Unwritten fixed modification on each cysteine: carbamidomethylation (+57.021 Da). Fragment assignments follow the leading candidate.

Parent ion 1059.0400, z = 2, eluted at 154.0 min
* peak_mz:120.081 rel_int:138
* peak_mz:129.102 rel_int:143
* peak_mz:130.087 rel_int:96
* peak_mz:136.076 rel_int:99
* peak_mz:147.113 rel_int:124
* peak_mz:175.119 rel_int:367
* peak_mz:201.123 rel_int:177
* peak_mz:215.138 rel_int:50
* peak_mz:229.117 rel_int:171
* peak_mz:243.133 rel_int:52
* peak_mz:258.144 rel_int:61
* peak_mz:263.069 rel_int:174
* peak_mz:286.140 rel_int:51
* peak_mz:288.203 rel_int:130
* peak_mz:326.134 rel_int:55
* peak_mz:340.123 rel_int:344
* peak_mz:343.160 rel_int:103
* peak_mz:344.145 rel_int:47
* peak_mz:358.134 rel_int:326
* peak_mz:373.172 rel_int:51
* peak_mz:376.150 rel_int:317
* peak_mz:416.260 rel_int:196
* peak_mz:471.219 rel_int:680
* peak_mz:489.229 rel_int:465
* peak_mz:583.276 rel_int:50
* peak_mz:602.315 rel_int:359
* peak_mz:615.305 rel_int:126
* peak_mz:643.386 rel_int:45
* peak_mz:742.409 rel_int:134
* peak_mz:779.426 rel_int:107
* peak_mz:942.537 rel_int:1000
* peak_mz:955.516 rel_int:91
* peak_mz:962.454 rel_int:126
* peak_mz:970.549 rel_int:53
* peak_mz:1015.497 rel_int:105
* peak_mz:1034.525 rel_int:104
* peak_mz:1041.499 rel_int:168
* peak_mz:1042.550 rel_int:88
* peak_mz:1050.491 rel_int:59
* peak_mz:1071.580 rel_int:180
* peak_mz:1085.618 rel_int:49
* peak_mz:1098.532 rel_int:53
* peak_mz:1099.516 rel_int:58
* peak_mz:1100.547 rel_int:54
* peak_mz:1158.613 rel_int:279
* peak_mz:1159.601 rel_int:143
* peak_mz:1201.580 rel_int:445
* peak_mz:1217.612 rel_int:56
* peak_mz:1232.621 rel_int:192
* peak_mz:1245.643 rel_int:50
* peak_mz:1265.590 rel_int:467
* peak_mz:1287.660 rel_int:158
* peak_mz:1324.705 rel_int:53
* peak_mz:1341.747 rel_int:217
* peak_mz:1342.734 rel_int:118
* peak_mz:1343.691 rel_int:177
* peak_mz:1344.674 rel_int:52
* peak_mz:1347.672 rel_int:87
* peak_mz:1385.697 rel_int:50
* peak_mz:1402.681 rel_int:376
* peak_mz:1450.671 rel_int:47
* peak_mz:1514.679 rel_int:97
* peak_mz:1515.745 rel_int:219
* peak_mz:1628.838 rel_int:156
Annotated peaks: y1 175.12, y2 288.20, y3 416.26, y5 643.39, y8 942.54, y9 1071.58, y10 1158.61, y11 1287.66, y12 1402.68, y13 1515.75, y14 1628.84, b4 376.15, b5 489.23, b6 602.32, b4-H2O 358.13, b5-H2O 471.22, internal SI 201.12, internal ID 229.12
Peptide call: [Carbamyl]-ASSSILIDESEPTTNIQIR
P(correct): 99%
Modified residues: carbamylation on the N-terminus
Chemical formula: C88H149N25O35
Monoisotopic mass: 2116.0648 Da
Precursor error: +0.3 ppm
Explained intensity: 52%
Cleavages seen: 12 of 18
From protein: NSFL1 cofactor p47 (NSFL1C, Q9UNZ2)
Protein positions: 283-301
Neutral mass: 2116.065 Da

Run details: Sample: Homo sapiens. Proteolytic enzyme: trypsin. Fragment ions were generated by HCD.